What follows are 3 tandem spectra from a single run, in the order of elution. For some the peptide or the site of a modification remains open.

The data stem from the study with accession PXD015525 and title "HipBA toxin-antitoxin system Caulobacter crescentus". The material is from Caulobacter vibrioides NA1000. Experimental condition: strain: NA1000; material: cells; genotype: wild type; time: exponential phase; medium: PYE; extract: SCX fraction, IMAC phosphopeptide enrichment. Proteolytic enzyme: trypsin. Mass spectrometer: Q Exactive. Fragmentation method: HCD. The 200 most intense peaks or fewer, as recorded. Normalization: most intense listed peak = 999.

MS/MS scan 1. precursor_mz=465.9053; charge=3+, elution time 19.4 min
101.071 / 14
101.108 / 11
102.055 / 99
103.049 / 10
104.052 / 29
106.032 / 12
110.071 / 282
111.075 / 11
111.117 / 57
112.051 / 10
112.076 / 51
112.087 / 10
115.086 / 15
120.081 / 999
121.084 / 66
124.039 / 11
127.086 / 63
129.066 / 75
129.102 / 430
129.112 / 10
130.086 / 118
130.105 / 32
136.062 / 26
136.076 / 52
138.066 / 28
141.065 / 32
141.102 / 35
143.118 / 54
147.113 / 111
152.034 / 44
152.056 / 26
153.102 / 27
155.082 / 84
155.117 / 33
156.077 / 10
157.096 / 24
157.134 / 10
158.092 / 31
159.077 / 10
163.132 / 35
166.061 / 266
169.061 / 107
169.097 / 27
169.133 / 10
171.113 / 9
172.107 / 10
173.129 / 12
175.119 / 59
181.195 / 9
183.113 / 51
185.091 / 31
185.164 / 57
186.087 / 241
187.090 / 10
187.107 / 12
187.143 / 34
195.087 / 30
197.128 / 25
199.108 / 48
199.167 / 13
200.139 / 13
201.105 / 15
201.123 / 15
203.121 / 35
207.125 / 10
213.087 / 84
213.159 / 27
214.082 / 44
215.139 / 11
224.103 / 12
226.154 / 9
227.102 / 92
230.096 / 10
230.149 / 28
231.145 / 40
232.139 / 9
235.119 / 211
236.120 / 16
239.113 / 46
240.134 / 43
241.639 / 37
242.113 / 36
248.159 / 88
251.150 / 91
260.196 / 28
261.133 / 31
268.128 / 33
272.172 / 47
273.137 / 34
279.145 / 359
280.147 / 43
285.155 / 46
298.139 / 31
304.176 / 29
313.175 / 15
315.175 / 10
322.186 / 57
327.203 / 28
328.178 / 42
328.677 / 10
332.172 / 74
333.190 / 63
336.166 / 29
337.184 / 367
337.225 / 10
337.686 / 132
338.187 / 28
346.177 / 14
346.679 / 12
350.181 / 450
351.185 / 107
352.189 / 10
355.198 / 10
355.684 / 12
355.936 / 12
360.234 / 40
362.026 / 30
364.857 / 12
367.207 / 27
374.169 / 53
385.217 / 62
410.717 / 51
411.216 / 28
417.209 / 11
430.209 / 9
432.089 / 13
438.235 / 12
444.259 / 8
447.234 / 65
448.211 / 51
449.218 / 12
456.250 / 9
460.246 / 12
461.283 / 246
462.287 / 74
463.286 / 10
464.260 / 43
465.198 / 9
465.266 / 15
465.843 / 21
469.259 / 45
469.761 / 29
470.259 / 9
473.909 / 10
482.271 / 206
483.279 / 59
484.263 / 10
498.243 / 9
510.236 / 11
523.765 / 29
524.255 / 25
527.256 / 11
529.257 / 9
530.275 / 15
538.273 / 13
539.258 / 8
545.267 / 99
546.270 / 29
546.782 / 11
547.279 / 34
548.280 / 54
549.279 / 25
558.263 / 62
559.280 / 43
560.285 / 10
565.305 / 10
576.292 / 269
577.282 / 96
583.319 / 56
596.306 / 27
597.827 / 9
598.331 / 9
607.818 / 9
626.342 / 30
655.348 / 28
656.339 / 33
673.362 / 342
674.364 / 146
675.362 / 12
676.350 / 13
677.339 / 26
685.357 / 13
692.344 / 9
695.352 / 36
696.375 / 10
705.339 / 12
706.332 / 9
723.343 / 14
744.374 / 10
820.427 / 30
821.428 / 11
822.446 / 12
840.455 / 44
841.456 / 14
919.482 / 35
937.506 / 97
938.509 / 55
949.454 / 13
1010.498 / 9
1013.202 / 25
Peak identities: 120.081: Imm-F, 350.181: b3, 129.102: y1-H2O, 337.184: y6(2+), 279.145: b2, 673.362: y6, 110.071: Imm-H, 166.061: b1, 461.283: y4, 674.364: y6 iso1, 337.686: y6(2+) iso1, 130.086: y1-NH3, 147.113: y1, 351.185: b3 iso1, 102.055: Imm-E, 227.102: internal PE, 251.150: a2, 213.087: internal PD, 332.172: b3-H2O, 462.287: y4 iso1, 121.084: Imm-F iso1, 447.234: b4, 558.263: b5-H2O, 322.186: a3, 374.169: internal PEF, 410.717: y7(2+), 199.108: internal PE-CO, 280.147: b2 iso1, 559.280: y10(2+), 328.178: y6-H2O(2+), 231.145: y4(2+), 360.234: y3, 695.352: a6, 141.102: internal AP-CO, 656.339: y6-NH3, 130.105: y1-H2O iso1, 141.065: internal TG-H2O, 261.133: b2-H2O, 298.139: internal APE, 185.091: internal PD-CO, 820.427: y7, 523.765: y9(2+), 138.066: a1, 411.216: y7(2+) iso1, 655.348: y6-H2O, 338.187: y6(2+) iso2, 169.097: internal AP, 723.343: b6, 705.339: b6-H2O, 675.362: y6 iso2, 821.428: y7 iso1, 527.256: internal PDTGR, 101.108: Imm-K, 111.075: Imm-H iso1, 159.077: internal TG, 129.112: Imm-R, 352.189: b3 iso2, 112.087: Imm-R-NH3, 328.677: y6-H2O(2+) iso1, 172.107: y3-NH3(2+), 315.175: internal TGR, 463.286: y4 iso2, 444.259: y4-NH3
Best candidate: (fo)-HLAPEFPDTGRK - 85%

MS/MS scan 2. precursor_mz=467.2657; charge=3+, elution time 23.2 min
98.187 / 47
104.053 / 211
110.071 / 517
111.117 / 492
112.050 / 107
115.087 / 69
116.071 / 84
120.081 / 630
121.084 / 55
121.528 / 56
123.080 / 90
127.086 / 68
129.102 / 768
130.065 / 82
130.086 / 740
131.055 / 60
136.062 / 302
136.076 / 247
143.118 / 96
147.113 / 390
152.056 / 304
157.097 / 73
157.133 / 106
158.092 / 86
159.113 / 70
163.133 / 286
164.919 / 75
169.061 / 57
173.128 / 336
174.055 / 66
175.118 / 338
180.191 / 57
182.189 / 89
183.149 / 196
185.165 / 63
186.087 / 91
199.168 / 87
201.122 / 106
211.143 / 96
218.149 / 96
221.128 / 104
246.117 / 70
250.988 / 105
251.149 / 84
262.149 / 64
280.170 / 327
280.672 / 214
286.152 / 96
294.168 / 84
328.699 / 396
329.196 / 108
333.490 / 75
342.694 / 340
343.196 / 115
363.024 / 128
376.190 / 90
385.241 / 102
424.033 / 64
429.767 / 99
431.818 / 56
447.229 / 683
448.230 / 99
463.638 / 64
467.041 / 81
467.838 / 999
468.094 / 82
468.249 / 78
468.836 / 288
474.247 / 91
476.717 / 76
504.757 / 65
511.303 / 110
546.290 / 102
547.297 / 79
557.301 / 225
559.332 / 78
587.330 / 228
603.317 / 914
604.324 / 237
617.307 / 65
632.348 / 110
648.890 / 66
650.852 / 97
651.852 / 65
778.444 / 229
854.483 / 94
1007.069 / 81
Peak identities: 603.317: y6, 447.229: y4, 342.694: b5(2+), 175.118: y1, 604.324: y6 iso1, 587.330: b4, 343.196: b5(2+) iso1, 546.290: y5, 448.230: y4 iso1, 650.852: y11(2+), 854.483: b7, 474.247: b3, 376.190: y3, 158.092: y1-NH3, 294.168: b4(2+), 559.332: a4, 262.149: y2
Best candidate: VW(diox)RLPLGVANSR - 80%

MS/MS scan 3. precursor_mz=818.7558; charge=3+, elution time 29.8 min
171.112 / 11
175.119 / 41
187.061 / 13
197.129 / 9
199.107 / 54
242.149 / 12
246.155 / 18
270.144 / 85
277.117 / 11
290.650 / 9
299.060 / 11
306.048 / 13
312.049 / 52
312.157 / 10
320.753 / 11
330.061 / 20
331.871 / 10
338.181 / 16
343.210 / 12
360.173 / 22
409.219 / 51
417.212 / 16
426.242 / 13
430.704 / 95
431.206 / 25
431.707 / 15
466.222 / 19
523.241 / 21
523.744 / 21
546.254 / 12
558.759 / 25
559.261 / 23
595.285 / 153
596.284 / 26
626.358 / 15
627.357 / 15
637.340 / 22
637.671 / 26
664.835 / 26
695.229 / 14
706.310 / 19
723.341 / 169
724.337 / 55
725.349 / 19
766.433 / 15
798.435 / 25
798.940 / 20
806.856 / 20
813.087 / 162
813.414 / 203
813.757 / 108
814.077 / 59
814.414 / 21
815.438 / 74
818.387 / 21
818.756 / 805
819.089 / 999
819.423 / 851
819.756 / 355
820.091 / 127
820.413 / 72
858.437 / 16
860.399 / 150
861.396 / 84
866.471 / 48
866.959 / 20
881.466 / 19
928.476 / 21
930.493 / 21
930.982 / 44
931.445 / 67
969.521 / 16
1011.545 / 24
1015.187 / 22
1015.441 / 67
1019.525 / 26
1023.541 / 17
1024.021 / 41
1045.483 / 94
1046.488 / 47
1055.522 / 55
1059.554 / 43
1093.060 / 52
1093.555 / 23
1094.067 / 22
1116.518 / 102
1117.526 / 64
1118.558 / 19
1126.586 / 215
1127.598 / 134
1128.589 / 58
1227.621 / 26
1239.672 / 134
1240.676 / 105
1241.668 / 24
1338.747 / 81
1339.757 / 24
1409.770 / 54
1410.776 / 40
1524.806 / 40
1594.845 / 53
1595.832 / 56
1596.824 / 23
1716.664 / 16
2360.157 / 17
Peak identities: 819.089: parent(3+) iso1, 819.423: parent(3+) iso2, 818.756: parent(3+), 819.756: parent(3+) iso3, 1126.586: b10, 813.414: parent-NH3(3+) iso1, 723.341: y6, 813.087: parent-NH3(3+), 595.285: y5, 860.399: y7, 1127.598: b10 iso1, 1239.672: b11, 1240.676: b11 iso1, 1116.518: y10, 430.704: y7(2+), 1045.483: y9, 270.144: b3, 861.396: y7 iso1, 1338.747: b12, 815.438: b7, 820.413: y15(2+), 931.445: y8, 1117.526: y10 iso1, 199.107: b2, 1409.770: b13, 1594.845: b15, 1093.060: y19(2+), 409.219: y3, 866.471: b16(2+), 1046.488: y9 iso1, 175.119: y1, 1410.776: b13 iso1, 1227.621: parent(2+), 1019.525: y18(2+), 596.284: y5 iso1, 664.835: y12(2+), 558.759: y10(2+), 431.206: y7(2+) iso1, 1339.757: b12 iso1, 559.261: y10(2+) iso1, 1093.555: y19(2+) iso1, 523.241: y9(2+), 523.744: y9(2+) iso1, 930.493: b17(2+), 706.310: y6-NH3, 466.222: y8(2+), 417.212: b4, 338.181: y2, 431.707: y7(2+) iso2, 546.254: b5, 242.149: a3, 171.112: a2, 277.117: internal FE, 312.157: internal PVD, 197.129: internal PV
Best candidate: (fo)-GLAFELRPVDLVANAHQGEAYR - 75%